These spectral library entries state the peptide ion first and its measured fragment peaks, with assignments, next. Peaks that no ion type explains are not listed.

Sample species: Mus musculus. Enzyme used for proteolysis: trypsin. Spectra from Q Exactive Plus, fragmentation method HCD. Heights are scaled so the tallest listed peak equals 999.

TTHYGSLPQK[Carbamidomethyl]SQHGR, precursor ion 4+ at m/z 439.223
136.075	280 = immonium Y
158.092	57 = y1-17
175.119	413 = y1
185.090	93 = b2-18
232.140	275 = y2
240.134	55 = internal GSL-18
258.142	58 = internal GSL
322.148	90 = b3-18
332.177	401 = y8^3
369.196	219 = y3
385.206	180 = y6^2
445.181	78 = internal HYGS
449.232	91 = y7^2
489.249	90 = y8-17^2
497.256	99 = y4
497.761	999 = y8^2
503.221	96 = b4
567.260	57 = y5-17
584.288	490 = y5
619.282	98 = a6
629.264	333 = b6-18
647.275	281 = b6
742.350	80 = b7-18
769.404	439 = y6
897.463	138 = y7
How sure: fairly high, 90%

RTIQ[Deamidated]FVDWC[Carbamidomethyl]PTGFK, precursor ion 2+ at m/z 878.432
129.102	929 = y1-18
130.086	537 = y1-17
133.043	665 = immonium C(cam)
147.113	883 = y1
159.091	723 = immonium W
294.181	278 = y2
351.203	311 = y3
549.304	652 = y5
861.445	999 = b7
869.417	327 = precursor-18^2
895.406	284 = y7
1010.440	351 = y8
1047.519	378 = b8
1207.562	681 = b9
How sure: fairly high, 90%